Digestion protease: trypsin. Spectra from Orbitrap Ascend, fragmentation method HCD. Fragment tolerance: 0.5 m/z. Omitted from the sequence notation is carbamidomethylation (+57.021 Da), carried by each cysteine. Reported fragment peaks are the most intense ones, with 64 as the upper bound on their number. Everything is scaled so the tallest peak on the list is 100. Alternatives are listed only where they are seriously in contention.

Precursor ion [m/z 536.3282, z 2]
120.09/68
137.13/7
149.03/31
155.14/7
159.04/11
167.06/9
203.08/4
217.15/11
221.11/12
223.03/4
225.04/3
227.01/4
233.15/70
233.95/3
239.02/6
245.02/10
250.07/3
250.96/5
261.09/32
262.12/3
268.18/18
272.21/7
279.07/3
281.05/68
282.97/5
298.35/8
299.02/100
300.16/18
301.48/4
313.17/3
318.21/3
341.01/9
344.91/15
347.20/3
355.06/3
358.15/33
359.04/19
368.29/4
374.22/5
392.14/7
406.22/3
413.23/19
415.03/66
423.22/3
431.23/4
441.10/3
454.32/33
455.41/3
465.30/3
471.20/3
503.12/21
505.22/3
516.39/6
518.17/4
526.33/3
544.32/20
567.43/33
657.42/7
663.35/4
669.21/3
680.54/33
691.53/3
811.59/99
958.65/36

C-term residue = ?
The residue is lysine (K).

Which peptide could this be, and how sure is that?
* LFMILWLK[+8.0142]: almost certain

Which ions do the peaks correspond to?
[(120.09, "imm. F"), (137.13, "y1-H2O"), (155.14, "y1"), (159.04, "imm. W"), (233.15, "a2"), (261.09, "b2"), (268.18, "y2"), (341.01, "y5²⁺"), (374.22, "b3-H2O"), (392.14, "b3"), (454.32, "y3"), (455.41, "y3 13C"), (505.22, "b4"), (567.43, "y4"), (680.54, "y5"), (811.59, "y6"), (958.65, "y7")]